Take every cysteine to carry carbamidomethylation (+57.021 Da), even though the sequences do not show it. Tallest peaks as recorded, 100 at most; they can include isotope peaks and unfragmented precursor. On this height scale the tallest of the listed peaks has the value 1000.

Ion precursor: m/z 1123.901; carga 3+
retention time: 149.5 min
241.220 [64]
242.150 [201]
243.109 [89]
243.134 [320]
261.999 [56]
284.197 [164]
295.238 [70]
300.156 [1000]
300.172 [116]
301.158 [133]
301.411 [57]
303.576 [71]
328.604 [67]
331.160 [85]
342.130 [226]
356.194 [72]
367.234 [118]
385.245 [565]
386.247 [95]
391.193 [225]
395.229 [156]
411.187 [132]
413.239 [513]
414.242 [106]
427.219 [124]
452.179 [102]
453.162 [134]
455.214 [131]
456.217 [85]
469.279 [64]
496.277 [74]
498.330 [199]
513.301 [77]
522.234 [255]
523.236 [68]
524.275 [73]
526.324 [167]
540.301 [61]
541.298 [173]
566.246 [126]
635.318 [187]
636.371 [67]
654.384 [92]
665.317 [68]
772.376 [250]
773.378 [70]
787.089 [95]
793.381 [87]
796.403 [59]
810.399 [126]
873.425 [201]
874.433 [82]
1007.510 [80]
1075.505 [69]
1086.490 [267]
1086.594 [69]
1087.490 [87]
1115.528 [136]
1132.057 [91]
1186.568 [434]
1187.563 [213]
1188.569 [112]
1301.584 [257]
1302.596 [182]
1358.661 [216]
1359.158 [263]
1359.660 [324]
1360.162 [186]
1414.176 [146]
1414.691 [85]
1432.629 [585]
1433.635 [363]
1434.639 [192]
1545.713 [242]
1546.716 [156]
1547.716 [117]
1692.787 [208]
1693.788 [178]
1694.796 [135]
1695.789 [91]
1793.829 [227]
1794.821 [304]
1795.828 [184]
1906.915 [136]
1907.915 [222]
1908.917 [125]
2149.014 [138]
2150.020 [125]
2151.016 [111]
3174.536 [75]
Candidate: LEGLIQPEDLINQLTFIMDANQTHLMSER (0.99)
Formula: C146H237N39O48S2
Monoisotopic mass: 3368.6745 Da
Matched intensity: 80%
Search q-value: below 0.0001
Protein: FAS-associated factor 2 (faf2, A0A8C4HVV3)
Protein positions: 249-277
Measured neutral mass: 3368.681 Da
Order not fixed by the main ion series: L1-E2, P7-I11, N12-Q13, N21-Q22, S27-R29
Assignments: 242.15 = int(IQ) | 243.11 = int(NQ) | 243.13 = b2 | 284.20 = int(GLI) | 300.16 = b3 | 301.16 = b3 iso1 | 342.13 = int(PED) | 356.19 = int(INQ) | 385.25 = a4 | 386.25 = a4 iso1 | 391.19 = y3 | 395.23 = b4-H2O | 413.24 = b4 | 414.24 = b4 iso1 | 455.21 = int(PEDL) | 456.22 = int(PEDL) iso1 | 469.28 = int(LINQ) | 498.33 = a5 | 522.23 = y4 | 523.24 = y4 iso1 | 526.32 = b5 | 635.32 = y5 | 636.37 = b6-H2O | 654.38 = b6 | 772.38 = y6 | 773.38 = y6 iso1 | 873.43 = y7 | 874.43 = y7 iso1 | 1115.53 = y9 | 1186.57 = y10 | 1187.56 = y10 iso1 | 1188.57 = y10 iso2 | 1301.58 = y11 | 1302.60 = y11 iso1 | 1358.66 = y23^2 | 1359.16 = y23^2 iso1 | 1359.66 = y23^2 iso2 | 1360.16 = y23^2 iso3 | 1414.18 = y24-NH3^2 | 1432.63 = y12 | 1433.64 = y12 iso1 | 1434.64 = y12 iso2 | 1545.71 = y13 | 1546.72 = y13 iso1 | 1547.72 = y13 iso2 | 1692.79 = y14 | 1693.79 = y14 iso1 | 1694.80 = y14 iso2 | 1695.79 = y14 iso3 | 1793.83 = y15 | 1794.82 = y15 iso1 | 1795.83 = y15 iso2 | 1906.92 = y16 | 1907.92 = y16 iso1 | 1908.92 = y16 iso2 | 2149.01 = y18 | 2150.02 = y18 iso1 | 2151.02 = y18 iso2

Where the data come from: The sample derives from Dicentrarchus labrax. Experimental condition: material: liver; time: 85 days of feeding. The digest was prepared with trypsin. The mass spectrometer used for acquisition was Q Exactive.